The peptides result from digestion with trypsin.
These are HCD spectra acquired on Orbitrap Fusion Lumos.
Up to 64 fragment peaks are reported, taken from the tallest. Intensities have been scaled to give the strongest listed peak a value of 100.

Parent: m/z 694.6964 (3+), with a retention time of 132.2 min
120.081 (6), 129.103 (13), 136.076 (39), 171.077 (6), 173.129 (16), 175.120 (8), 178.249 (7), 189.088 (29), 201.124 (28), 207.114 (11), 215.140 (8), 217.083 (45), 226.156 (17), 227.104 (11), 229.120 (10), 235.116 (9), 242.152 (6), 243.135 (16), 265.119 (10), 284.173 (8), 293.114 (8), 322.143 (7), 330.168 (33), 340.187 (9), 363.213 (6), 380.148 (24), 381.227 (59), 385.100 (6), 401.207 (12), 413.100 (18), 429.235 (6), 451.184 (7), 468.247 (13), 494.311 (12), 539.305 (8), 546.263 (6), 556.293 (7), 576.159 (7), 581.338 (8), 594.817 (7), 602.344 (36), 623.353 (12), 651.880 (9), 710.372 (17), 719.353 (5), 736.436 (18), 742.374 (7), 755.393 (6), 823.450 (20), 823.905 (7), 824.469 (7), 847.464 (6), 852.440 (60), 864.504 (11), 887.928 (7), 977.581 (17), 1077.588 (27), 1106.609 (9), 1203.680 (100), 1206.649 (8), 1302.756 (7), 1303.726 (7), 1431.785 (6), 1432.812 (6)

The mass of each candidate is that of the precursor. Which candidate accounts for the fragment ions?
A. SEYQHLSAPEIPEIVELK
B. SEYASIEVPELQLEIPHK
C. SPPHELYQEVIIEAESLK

B
Matches (b and y ions) = 2 for A, 15 for B and 0 for C.

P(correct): 0.99
Peak identities: y10 (1203.680); y3 (381.227); b2 (217.083); immonium Y (136.076); y10++ (602.344); internal SIE (330.168); a2 (189.088); internal SI (201.124); b3 (380.148); y6 (736.436); y8 (977.581); internal PELQLE (710.372); internal SI-CO (173.129); internal IE (243.135); internal PELQ (468.247); y1-H2O (129.103); y4 (494.311); internal ASIE (401.207); y5 (623.353); internal PE (227.104); y7 (864.504); internal EV (229.120); internal EY-CO (265.119); y11++ (651.880); internal PEL (340.187); internal IE-CO (215.140); internal EY (293.114); y2 (284.173); y11 (1302.756); b4 (451.184); internal YAS (322.143); y3-H2O (363.213); internal SIEV (429.235); y7-NH3 (847.464); y12 (1431.785); internal LQ (242.152)